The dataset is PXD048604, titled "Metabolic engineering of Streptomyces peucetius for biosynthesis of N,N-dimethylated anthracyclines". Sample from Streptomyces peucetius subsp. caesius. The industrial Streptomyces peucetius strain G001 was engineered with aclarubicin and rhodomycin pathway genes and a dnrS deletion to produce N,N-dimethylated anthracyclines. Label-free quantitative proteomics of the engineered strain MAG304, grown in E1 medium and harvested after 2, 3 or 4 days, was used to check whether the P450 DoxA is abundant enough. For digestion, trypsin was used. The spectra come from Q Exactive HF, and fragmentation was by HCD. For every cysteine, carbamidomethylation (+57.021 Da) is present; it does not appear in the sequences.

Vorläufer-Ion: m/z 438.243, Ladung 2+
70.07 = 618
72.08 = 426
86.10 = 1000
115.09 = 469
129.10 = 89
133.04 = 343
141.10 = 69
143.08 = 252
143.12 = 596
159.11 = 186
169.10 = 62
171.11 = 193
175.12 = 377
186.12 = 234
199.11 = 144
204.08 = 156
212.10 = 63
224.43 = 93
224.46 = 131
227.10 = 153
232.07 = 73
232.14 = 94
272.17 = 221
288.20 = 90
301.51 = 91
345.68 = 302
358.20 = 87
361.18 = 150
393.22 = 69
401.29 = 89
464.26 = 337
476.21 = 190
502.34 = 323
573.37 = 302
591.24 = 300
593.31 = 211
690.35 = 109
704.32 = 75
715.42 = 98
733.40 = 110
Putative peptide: AACATLLR
Reliability: secure
PTMs: only the fixed ones | Bond coverage: 6 of 7
Peak annotations: imm. L/I 86.10 | a2 115.09 | y1 175.12 | imm. C(cam) 133.04 | y4 502.34 | y5 573.37 | b2 143.08 | y6 733.40 | y2 288.20 | y3 401.29 | y6-H2O^2 358.20
Likely also present: GLLDDEGR [z=2] - b2 171.11 | y2 232.14 | y3 361.18 | y4 476.21 | y5 591.24 | y6 704.32